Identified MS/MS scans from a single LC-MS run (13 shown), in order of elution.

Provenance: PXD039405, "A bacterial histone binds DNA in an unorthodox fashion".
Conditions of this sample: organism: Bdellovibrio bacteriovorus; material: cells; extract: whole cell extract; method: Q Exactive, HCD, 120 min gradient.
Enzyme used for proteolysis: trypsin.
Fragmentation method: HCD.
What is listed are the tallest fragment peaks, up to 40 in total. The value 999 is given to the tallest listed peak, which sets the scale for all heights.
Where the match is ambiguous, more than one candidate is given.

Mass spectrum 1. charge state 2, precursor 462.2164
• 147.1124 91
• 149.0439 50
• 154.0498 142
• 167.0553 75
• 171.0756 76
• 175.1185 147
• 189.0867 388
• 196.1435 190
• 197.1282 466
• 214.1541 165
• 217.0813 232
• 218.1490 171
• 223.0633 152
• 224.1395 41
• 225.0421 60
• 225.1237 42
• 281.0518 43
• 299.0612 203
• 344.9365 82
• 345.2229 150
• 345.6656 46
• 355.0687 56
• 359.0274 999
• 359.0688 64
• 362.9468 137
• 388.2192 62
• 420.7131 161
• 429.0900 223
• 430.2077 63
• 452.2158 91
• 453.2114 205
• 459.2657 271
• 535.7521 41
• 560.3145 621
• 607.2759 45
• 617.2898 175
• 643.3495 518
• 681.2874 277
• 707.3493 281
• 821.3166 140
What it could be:
#1 SEM(+15.99)TNAVR, high
Matched peaks:
• 147.1124 91 <unknown>
• 149.0439 50 <unknown>
• 154.0498 142 <unknown>
• 167.0553 75 <unknown>
• 171.0756 76 <unknown>
• 175.1185 147 <y1>
• 189.0867 388 <a2>
• 196.1435 190 <unknown>
• 197.1282 466 <unknown>
• 214.1541 165 <unknown>
• 217.0813 232 <b2>
• 218.1490 171 <unknown>
• 223.0633 152 <unknown>
• 224.1395 41 <unknown>
• 225.0421 60 <unknown>
• 225.1237 42 <unknown>
• 281.0518 43 <unknown>
• 299.0612 203 <unknown>
• 344.9365 82 <unknown>
• 345.2229 150 <y3>
• 345.6656 46 <y6-NH3++>
• 355.0687 56 <unknown>
• 359.0274 999 <unknown>
• 359.0688 64 <unknown>
• 362.9468 137 <unknown>
• 388.2192 62 <unknown>
• 420.7131 161 <unknown>
• 429.0900 223 <unknown>
• 430.2077 63 <unknown>
• 452.2158 91 <unknown>
• 453.2114 205 <parent-H2O++>
• 459.2657 271 <y4>
• 535.7521 41 <unknown>
• 560.3145 621 <y5>
• 607.2759 45 <unknown>
• 617.2898 175 <unknown>
• 643.3495 518 <y6-CH4SO>
• 681.2874 277 <unknown>
• 707.3493 281 <y6>
• 821.3166 140 <unknown>

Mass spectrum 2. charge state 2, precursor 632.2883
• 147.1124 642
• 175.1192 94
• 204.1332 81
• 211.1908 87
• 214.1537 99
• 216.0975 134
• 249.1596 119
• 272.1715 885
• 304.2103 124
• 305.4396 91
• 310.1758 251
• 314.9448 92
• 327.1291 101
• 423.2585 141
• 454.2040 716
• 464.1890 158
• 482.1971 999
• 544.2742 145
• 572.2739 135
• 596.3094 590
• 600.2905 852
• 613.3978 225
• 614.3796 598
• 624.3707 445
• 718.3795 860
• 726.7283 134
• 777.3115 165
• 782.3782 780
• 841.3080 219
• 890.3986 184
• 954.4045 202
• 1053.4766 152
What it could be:
#1 GGTEHPM(+15.99)DLYK, high
Matched peaks:
• 147.1124 642 <y1>
• 175.1192 94 <unknown>
• 204.1332 81 <unknown>
• 211.1908 87 <unknown>
• 214.1537 99 <unknown>
• 216.0975 134 <b3>
• 249.1596 119 <unknown>
• 272.1715 885 <unknown>
• 304.2103 124 <unknown>
• 305.4396 91 <unknown>
• 310.1758 251 <y2>
• 314.9448 92 <unknown>
• 327.1291 101 <b4-H2O>
• 423.2585 141 <y3>
• 454.2040 716 <a5>
• 464.1890 158 <b5-H2O>
• 482.1971 999 <b5>
• 544.2742 145 <unknown>
• 572.2739 135 <unknown>
• 596.3094 590 <unknown>
• 600.2905 852 <parent-CH4SO++>
• 613.3978 225 <unknown>
• 614.3796 598 <unknown>
• 624.3707 445 <unknown>
• 718.3795 860 <y6-CH4SO>
• 726.7283 134 <unknown>
• 777.3115 165 <b8-CH4SO>
• 782.3782 780 <y6>
• 841.3080 219 <b8>
• 890.3986 184 <b9-CH4SO>
• 954.4045 202 <b9>
• 1053.4766 152 <unknown>

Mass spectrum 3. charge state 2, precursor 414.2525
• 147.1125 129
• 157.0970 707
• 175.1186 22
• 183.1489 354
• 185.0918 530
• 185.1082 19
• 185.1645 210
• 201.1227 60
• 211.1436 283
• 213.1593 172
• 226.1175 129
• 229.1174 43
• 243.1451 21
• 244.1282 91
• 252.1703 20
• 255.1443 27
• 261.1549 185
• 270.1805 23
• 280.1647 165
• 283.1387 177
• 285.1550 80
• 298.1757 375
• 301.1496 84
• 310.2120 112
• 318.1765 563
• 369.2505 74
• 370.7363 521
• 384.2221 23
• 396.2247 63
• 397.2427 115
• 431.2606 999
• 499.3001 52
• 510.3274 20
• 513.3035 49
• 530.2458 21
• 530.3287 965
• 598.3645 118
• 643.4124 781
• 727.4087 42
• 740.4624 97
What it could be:
#1 SPLVLGNK, high
Matched peaks:
• 147.1125 129 <y1>
• 157.0970 707 <a2>
• 175.1186 22 <unknown>
• 183.1489 354 <int. PL-CO>
• 185.0918 530 <b2>
• 185.1082 19 <unknown>
• 185.1645 210 <int. LV-CO>
• 201.1227 60 <unknown>
• 211.1436 283 <int. PL>
• 213.1593 172 <int. LV>
• 226.1175 129 <unknown>
• 229.1174 43 <unknown>
• 243.1451 21 <y2-H2O>
• 244.1282 91 <y2-NH3>
• 252.1703 20 <unknown>
• 255.1443 27 <unknown>
• 261.1549 185 <y2>
• 270.1805 23 <a3>
• 280.1647 165 <b3-H2O>
• 283.1387 177 <unknown>
• 285.1550 80 <int. LGN>
• 298.1757 375 <b3>
• 301.1496 84 <y3-NH3>
• 310.2120 112 <int. PLV>
• 318.1765 563 <y3>
• 369.2505 74 <a4>
• 370.7363 521 <y7++>
• 384.2221 23 <int. VLGN>
• 396.2247 63 <unknown>
• 397.2427 115 <b4>
• 431.2606 999 <y4>
• 499.3001 52 <unknown>
• 510.3274 20 <b5>
• 513.3035 49 <y5-NH3>
• 530.2458 21 <unknown>
• 530.3287 965 <y5>
• 598.3645 118 <unknown>
• 643.4124 781 <y6>
• 727.4087 42 <unknown>
• 740.4624 97 <y7>

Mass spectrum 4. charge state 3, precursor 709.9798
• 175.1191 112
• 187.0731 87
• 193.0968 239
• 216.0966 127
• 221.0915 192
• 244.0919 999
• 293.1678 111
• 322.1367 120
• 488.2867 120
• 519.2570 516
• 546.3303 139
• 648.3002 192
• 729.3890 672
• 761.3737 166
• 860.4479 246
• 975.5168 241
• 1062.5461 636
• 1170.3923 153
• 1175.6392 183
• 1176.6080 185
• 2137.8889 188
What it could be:
#1 GYTDDTGSQM(+15.99)VNNPLSEQR, fairly high
Matched peaks:
• 175.1191 112 <y1>
• 187.0731 87 <unknown>
• 193.0968 239 <a2>
• 216.0966 127 <unknown>
• 221.0915 192 <b2>
• 244.0919 999 <unknown>
• 293.1678 111 <unknown>
• 322.1367 120 <b3>
• 488.2867 120 <unknown>
• 519.2570 516 <y4>
• 546.3303 139 <unknown>
• 648.3002 192 <unknown>
• 729.3890 672 <y6>
• 761.3737 166 <unknown>
• 860.4479 246 <unknown>
• 975.5168 241 <unknown>
• 1062.5461 636 <unknown>
• 1170.3923 153 <unknown>
• 1175.6392 183 <unknown>
• 1176.6080 185 <unknown>
• 2137.8889 188 <unknown>

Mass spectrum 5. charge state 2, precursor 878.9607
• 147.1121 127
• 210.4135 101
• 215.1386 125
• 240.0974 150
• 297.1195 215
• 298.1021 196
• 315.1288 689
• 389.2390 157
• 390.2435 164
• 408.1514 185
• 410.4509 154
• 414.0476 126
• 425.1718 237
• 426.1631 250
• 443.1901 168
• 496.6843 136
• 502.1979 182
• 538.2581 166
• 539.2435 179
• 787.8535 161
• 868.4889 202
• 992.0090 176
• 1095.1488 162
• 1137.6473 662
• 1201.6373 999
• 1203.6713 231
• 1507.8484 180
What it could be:
#1 QGEQIPEQM(+15.99)IVVLEK, fairly high
Matched peaks:
• 147.1121 127 <y1>
• 210.4135 101 <unknown>
• 215.1386 125 <unknown>
• 240.0974 150 <unknown>
• 297.1195 215 <b3-H2O>
• 298.1021 196 <b3-NH3>
• 315.1288 689 <b3>
• 389.2390 157 <y3>
• 390.2435 164 <unknown>
• 408.1514 185 <unknown>
• 410.4509 154 <unknown>
• 414.0476 126 <unknown>
• 425.1718 237 <b4-H2O>
• 426.1631 250 <b4-NH3>
• 443.1901 168 <b4>
• 496.6843 136 <unknown>
• 502.1979 182 <int. PEQM(+15.99)>
• 538.2581 166 <b5-H2O>
• 539.2435 179 <b5-NH3>
• 787.8535 161 <unknown>
• 868.4889 202 <unknown>
• 992.0090 176 <unknown>
• 1095.1488 162 <unknown>
• 1137.6473 662 <y10-CH4SO>
• 1201.6373 999 <y10>
• 1203.6713 231 <unknown>
• 1507.8484 180 <unknown>

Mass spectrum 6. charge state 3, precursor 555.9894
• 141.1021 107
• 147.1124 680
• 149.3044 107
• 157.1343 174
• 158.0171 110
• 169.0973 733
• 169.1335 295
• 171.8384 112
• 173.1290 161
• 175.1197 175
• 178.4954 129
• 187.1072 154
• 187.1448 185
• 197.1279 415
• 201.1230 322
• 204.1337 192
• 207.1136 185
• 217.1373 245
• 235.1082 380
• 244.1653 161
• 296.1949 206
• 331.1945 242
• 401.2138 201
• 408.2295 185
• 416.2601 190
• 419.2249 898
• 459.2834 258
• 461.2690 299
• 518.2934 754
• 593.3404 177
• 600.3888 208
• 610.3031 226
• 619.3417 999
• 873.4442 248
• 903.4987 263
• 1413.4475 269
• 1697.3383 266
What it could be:
#1 APVPVVSIGNLTVGGTGK, fairly high
Matched peaks:
• 141.1021 107 <a2>
• 147.1124 680 <y1>
• 149.3044 107 <unknown>
• 157.1343 174 <unknown>
• 158.0171 110 <unknown>
• 169.0973 733 <b2>
• 169.1335 295 <int. PV-CO>
• 171.8384 112 <unknown>
• 173.1290 161 <int. SI-CO>
• 175.1197 175 <unknown>
• 178.4954 129 <unknown>
• 187.1072 154 <y2-NH3>
• 187.1448 185 <unknown>
• 197.1279 415 <int. PV>
• 201.1230 322 <int. SI>
• 204.1337 192 <y2>
• 207.1136 185 <unknown>
• 217.1373 245 <unknown>
• 235.1082 380 <unknown>
• 244.1653 161 <unknown>
• 296.1949 206 <int. VPV>
• 331.1945 242 <unknown>
• 401.2138 201 <y5-H2O>
• 408.2295 185 <unknown>
• 416.2601 190 <unknown>
• 419.2249 898 <y5>
• 459.2834 258 <unknown>
• 461.2690 299 <unknown>
• 518.2934 754 <y6>
• 593.3404 177 <unknown>
• 600.3888 208 <unknown>
• 610.3031 226 <unknown>
• 619.3417 999 <y7>
• 873.4442 248 <unknown>
• 903.4987 263 <unknown>
• 1413.4475 269 <unknown>
• 1697.3383 266 <unknown>

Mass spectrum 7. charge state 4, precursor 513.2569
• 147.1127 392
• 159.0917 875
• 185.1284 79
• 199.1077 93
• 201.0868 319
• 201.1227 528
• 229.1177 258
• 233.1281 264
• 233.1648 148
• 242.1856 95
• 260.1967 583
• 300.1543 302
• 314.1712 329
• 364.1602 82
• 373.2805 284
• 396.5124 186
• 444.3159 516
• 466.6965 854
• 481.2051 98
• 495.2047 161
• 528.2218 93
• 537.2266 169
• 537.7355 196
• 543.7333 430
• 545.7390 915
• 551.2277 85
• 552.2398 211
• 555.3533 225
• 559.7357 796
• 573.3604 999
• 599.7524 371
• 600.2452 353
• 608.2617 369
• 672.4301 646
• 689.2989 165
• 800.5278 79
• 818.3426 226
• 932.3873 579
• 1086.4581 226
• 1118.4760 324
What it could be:
#1 DLDHAHENWPYVEALLK, high
Matched peaks:
• 147.1127 392 <y1>
• 159.0917 875 <immonium W>
• 185.1284 79 <int. AL>
• 199.1077 93 <unknown>
• 201.0868 319 <int. EA>
• 201.1227 528 <a2>
• 229.1177 258 <b2>
• 233.1281 264 <unknown>
• 233.1648 148 <unknown>
• 242.1856 95 <y2-H2O>
• 260.1967 583 <y2>
• 300.1543 302 <int. VEA>
• 314.1712 329 <int. EAL>
• 364.1602 82 <unknown>
• 373.2805 284 <y3>
• 396.5124 186 <unknown>
• 444.3159 516 <y4>
• 466.6965 854 <b8++>
• 481.2051 98 <b4>
• 495.2047 161 <unknown>
• 528.2218 93 <unknown>
• 537.2266 169 <unknown>
• 537.7355 196 <unknown>
• 543.7333 430 <unknown>
• 545.7390 915 <unknown>
• 551.2277 85 <b9-NH3++>
• 552.2398 211 <b5>
• 555.3533 225 <y5-H2O>
• 559.7357 796 <b9++>
• 573.3604 999 <y5>
• 599.7524 371 <b10-NH3++>
• 600.2452 353 <unknown>
• 608.2617 369 <b10++>
• 672.4301 646 <y6>
• 689.2989 165 <b6>
• 800.5278 79 <unknown>
• 818.3426 226 <b7>
• 932.3873 579 <b8>
• 1086.4581 226 <unknown>
• 1118.4760 324 <unknown>

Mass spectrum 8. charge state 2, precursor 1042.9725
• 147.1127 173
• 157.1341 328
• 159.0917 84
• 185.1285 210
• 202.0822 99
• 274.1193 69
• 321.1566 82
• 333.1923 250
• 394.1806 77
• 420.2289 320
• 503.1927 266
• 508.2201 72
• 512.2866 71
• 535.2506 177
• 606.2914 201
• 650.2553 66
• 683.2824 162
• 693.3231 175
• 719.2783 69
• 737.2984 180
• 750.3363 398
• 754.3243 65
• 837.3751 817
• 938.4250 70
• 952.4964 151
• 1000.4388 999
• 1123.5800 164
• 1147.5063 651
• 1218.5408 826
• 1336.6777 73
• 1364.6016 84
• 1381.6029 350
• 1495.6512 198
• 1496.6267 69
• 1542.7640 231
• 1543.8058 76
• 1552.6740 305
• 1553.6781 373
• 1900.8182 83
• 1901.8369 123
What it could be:
#1 AISGGFGNYAFYSGSADSWK, high
Matched peaks:
• 147.1127 173 <y1>
• 157.1341 328 <a2>
• 159.0917 84 <immonium W>
• 185.1285 210 <b2>
• 202.0822 99 <int. SGG>
• 274.1193 69 <int. SW>
• 321.1566 82 <unknown>
• 333.1923 250 <y2>
• 394.1806 77 <unknown>
• 420.2289 320 <y3>
• 503.1927 266 <unknown>
• 508.2201 72 <unknown>
• 512.2866 71 <unknown>
• 535.2506 177 <y4>
• 606.2914 201 <y5>
• 650.2553 66 <unknown>
• 683.2824 162 <unknown>
• 693.3231 175 <y6>
• 719.2783 69 <unknown>
• 737.2984 180 <unknown>
• 750.3363 398 <y7>
• 754.3243 65 <unknown>
• 837.3751 817 <y8>
• 938.4250 70 <unknown>
• 952.4964 151 <unknown>
• 1000.4388 999 <y9>
• 1123.5800 164 <unknown>
• 1147.5063 651 <y10>
• 1218.5408 826 <y11>
• 1336.6777 73 <unknown>
• 1364.6016 84 <unknown>
• 1381.6029 350 <y12>
• 1495.6512 198 <y13>
• 1496.6267 69 <unknown>
• 1542.7640 231 <unknown>
• 1543.8058 76 <unknown>
• 1552.6740 305 <y14>
• 1553.6781 373 <y14 M+1>
• 1900.8182 83 <y18>
• 1901.8369 123 <y18 M+1>

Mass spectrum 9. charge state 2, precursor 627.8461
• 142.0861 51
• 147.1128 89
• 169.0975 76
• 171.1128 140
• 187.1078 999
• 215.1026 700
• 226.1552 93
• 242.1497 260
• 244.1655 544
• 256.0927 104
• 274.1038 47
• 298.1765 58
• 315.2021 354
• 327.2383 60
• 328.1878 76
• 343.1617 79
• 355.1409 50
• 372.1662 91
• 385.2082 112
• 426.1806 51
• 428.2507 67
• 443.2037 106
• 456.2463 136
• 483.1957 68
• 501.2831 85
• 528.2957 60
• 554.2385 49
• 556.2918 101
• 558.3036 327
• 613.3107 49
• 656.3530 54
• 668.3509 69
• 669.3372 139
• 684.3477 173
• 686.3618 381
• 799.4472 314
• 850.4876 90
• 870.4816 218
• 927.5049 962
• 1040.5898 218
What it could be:
#1 DVIGAIQGWAPK, high
Matched peaks:
• 142.0861 51 <unknown>
• 147.1128 89 <y1>
• 169.0975 76 <int. AP>
• 171.1128 140 <int. IG>
• 187.1078 999 <a2>
• 215.1026 700 <b2>
• 226.1552 93 <y2-H2O>
• 242.1497 260 <int. IQ>
• 244.1655 544 <y2>
• 256.0927 104 <unknown>
• 274.1038 47 <unknown>
• 298.1765 58 <y3-NH3>
• 315.2021 354 <y3>
• 327.2383 60 <unknown>
• 328.1878 76 <b3>
• 343.1617 79 <unknown>
• 355.1409 50 <unknown>
• 372.1662 91 <int. QGW>
• 385.2082 112 <b4>
• 426.1806 51 <unknown>
• 428.2507 67 <a5>
• 443.2037 106 <int. QGWA>
• 456.2463 136 <b5>
• 483.1957 68 <unknown>
• 501.2831 85 <y4>
• 528.2957 60 <unknown>
• 554.2385 49 <unknown>
• 556.2918 101 <unknown>
• 558.3036 327 <y5>
• 613.3107 49 <unknown>
• 656.3530 54 <unknown>
• 668.3509 69 <unknown>
• 669.3372 139 <y6-NH3>
• 684.3477 173 <unknown>
• 686.3618 381 <y6>
• 799.4472 314 <y7>
• 850.4876 90 <unknown>
• 870.4816 218 <y8>
• 927.5049 962 <y9>
• 1040.5898 218 <y10>

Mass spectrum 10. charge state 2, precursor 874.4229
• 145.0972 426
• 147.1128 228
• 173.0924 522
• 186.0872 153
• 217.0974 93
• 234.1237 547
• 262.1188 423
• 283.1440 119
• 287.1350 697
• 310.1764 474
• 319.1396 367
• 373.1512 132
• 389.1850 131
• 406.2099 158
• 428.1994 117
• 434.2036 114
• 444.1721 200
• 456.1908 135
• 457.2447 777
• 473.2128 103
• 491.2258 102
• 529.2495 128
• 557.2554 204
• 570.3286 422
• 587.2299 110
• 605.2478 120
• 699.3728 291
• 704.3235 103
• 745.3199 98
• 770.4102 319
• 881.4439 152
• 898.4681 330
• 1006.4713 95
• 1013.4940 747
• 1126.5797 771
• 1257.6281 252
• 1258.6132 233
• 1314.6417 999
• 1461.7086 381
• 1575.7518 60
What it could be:
#1 TANFGMLDQAEIFYK, high
Matched peaks:
• 145.0972 426 <a2>
• 147.1128 228 <y1>
• 173.0924 522 <b2>
• 186.0872 153 <int. AN>
• 217.0974 93 <unknown>
• 234.1237 547 <int. NF-CO>
• 262.1188 423 <int. NF>
• 283.1440 119 <unknown>
• 287.1350 697 <b3>
• 310.1764 474 <y2>
• 319.1396 367 <int. NFG>
• 373.1512 132 <unknown>
• 389.1850 131 <unknown>
• 406.2099 158 <a4>
• 428.1994 117 <unknown>
• 434.2036 114 <b4>
• 444.1721 200 <int. DQAE>
• 456.1908 135 <unknown>
• 457.2447 777 <y3>
• 473.2128 103 <b5-H2O>
• 491.2258 102 <b5>
• 529.2495 128 <unknown>
• 557.2554 204 <unknown>
• 570.3286 422 <y4>
• 587.2299 110 <unknown>
• 605.2478 120 <unknown>
• 699.3728 291 <y5>
• 704.3235 103 <unknown>
• 745.3199 98 <unknown>
• 770.4102 319 <y6>
• 881.4439 152 <y7-NH3>
• 898.4681 330 <y7>
• 1006.4713 95 <unknown>
• 1013.4940 747 <y8>
• 1126.5797 771 <y9>
• 1257.6281 252 <y10>
• 1258.6132 233 <unknown>
• 1314.6417 999 <y11>
• 1461.7086 381 <y12>
• 1575.7518 60 <y13>

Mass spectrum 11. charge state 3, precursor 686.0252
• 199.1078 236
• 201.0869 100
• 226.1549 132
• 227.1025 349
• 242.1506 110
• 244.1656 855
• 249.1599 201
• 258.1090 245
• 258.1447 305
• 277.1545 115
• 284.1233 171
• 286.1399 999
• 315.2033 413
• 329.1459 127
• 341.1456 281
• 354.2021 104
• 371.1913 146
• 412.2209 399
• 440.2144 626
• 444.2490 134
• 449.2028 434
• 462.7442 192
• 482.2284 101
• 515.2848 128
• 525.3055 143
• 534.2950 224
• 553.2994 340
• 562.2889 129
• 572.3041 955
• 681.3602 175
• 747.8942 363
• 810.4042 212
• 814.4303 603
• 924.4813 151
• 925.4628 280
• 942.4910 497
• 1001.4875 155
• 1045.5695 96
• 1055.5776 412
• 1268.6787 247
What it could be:
#1 DGIYLPEGGVIQEIGAEAPK, high
Matched peaks:
• 199.1078 236 <int. PE-CO>
• 201.0869 100 <int. AE>
• 226.1549 132 <y2-H2O>
• 227.1025 349 <int. PE>
• 242.1506 110 <int. IQ>
• 244.1656 855 <y2>
• 249.1599 201 <int. IY-CO>
• 258.1090 245 <int. QE>
• 258.1447 305 <y5++>
• 277.1545 115 <int. IY>
• 284.1233 171 <int. PEG>
• 286.1399 999 <b3>
• 315.2033 413 <y3>
• 329.1459 127 <int. GAEA>
• 341.1456 281 <int. PEGG>
• 354.2021 104 <unknown>
• 371.1913 146 <int. IQE>
• 412.2209 399 <unknown>
• 440.2144 626 <int. PEGGV>
• 444.2490 134 <y4>
• 449.2028 434 <b4>
• 462.7442 192 <y9-H2O++>
• 482.2284 101 <unknown>
• 515.2848 128 <y5>
• 525.3055 143 <unknown>
• 534.2950 224 <a5>
• 553.2994 340 <int. PEGGVI>
• 562.2889 129 <b5>
• 572.3041 955 <y6>
• 681.3602 175 <unknown>
• 747.8942 363 <y15++>
• 810.4042 212 <unknown>
• 814.4303 603 <y8>
• 924.4813 151 <y9-H2O>
• 925.4628 280 <y9-NH3>
• 942.4910 497 <y9>
• 1001.4875 155 <b10>
• 1045.5695 96 <unknown>
• 1055.5776 412 <y10>
• 1268.6787 247 <y13>

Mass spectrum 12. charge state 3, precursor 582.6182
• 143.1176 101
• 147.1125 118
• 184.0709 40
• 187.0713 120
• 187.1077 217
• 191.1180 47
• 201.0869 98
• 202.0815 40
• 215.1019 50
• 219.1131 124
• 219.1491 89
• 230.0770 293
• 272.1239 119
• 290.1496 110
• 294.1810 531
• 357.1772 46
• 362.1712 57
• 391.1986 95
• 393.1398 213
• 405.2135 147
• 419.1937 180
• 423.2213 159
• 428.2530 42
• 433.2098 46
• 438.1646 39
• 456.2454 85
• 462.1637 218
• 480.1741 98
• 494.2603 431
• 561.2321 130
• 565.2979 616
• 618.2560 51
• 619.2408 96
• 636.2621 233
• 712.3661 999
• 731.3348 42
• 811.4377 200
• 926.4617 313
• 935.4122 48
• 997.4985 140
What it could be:
#1 NDYSVGLADVFAAEFK, high
Matched peaks:
• 143.1176 101 <unknown>
• 147.1125 118 <y1>
• 184.0709 40 <unknown>
• 187.0713 120 <int. AD>
• 187.1077 217 <int. SV>
• 191.1180 47 <int. FA-CO>
• 201.0869 98 <int. AE>
• 202.0815 40 <a2>
• 215.1019 50 <int. DV>
• 219.1131 124 <int. FA>
• 219.1491 89 <unknown>
• 230.0770 293 <b2>
• 272.1239 119 <int. AAE>
• 290.1496 110 <int. FAA>
• 294.1810 531 <y2>
• 357.1772 46 <int. GLAD>
• 362.1712 57 <int. DVF>
• 391.1986 95 <unknown>
• 393.1398 213 <b3>
• 405.2135 147 <y3-H2O>
• 419.1937 180 <int. FAAE>
• 423.2213 159 <y3>
• 428.2530 42 <unknown>
• 433.2098 46 <int. ADVF>
• 438.1646 39 <unknown>
• 456.2454 85 <unknown>
• 462.1637 218 <b4-H2O>
• 480.1741 98 <b4>
• 494.2603 431 <y4>
• 561.2321 130 <b5-H2O>
• 565.2979 616 <y5>
• 618.2560 51 <b6-H2O>
• 619.2408 96 <b6-NH3>
• 636.2621 233 <b6>
• 712.3661 999 <y6>
• 731.3348 42 <b7-H2O>
• 811.4377 200 <y7>
• 926.4617 313 <y8>
• 935.4122 48 <b9>
• 997.4985 140 <y9>

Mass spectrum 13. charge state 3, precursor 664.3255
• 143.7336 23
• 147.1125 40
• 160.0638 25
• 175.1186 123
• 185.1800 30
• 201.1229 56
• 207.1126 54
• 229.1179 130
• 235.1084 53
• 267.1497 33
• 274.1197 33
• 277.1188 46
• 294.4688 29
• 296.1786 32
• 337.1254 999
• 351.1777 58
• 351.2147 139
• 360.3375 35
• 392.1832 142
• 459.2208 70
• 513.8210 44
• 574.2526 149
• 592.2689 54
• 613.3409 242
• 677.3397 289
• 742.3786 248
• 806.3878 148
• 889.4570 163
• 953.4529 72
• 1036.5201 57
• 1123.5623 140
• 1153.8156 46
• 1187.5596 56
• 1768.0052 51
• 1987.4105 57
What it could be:
#1 EAYLDLVSFFEGM(+15.99)NALR, fairly high
Matched peaks:
• 143.7336 23 <unknown>
• 147.1125 40 <unknown>
• 160.0638 25 <unknown>
• 175.1186 123 <y1>
• 185.1800 30 <unknown>
• 201.1229 56 <unknown>
• 207.1126 54 <unknown>
• 229.1179 130 <unknown>
• 235.1084 53 <unknown>
• 267.1497 33 <unknown>
• 274.1197 33 <unknown>
• 277.1188 46 <unknown>
• 294.4688 29 <unknown>
• 296.1786 32 <unknown>
• 337.1254 999 <unknown>
• 351.1777 58 <unknown>
• 351.2147 139 <unknown>
• 360.3375 35 <unknown>
• 392.1832 142 <int. YLD>
• 459.2208 70 <b4-H2O>
• 513.8210 44 <unknown>
• 574.2526 149 <b5-H2O>
• 592.2689 54 <b5>
• 613.3409 242 <y6-CH4SO>
• 677.3397 289 <y6>
• 742.3786 248 <unknown>
• 806.3878 148 <y7>
• 889.4570 163 <y8-CH4SO>
• 953.4529 72 <y8>
• 1036.5201 57 <y9-CH4SO>
• 1123.5623 140 <y10-CH4SO>
• 1153.8156 46 <unknown>
• 1187.5596 56 <y10>
• 1768.0052 51 <unknown>
• 1987.4105 57 <unknown>